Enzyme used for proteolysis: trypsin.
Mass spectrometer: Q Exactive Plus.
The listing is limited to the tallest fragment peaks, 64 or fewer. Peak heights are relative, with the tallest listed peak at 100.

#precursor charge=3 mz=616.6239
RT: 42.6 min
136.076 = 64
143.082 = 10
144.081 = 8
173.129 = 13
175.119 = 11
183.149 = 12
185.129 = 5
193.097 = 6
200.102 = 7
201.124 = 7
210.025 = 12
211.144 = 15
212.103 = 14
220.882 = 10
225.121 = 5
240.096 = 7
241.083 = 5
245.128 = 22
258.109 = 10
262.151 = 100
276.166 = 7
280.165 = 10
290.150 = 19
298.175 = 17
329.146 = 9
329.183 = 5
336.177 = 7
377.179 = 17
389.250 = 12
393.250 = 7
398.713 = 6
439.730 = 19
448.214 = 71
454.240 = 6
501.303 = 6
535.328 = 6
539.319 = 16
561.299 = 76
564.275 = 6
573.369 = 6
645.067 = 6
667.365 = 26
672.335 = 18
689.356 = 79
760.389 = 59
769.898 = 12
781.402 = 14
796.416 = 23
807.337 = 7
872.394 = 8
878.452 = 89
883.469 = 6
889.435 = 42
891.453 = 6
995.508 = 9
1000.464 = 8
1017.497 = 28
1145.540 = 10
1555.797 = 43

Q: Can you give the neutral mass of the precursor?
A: 1846.850 Da, which is the difference m/z − 1.00728 multiplied by 3.

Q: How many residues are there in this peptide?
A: It has 15 residues.

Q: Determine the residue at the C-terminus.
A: R, arginine.

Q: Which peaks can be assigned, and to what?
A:
175.119  y(1)+
276.166  y(2)+
389.250  y(3)+
667.365  y(5)+
781.402  y(6)+
878.452  y(7)+
439.730  y(7)++
807.337  b(7)+
136.076  Imm-Y

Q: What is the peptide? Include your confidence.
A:
  MNYQVNGYPNMFITR (confidence 99%)

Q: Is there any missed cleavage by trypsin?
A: Missed sites: 0.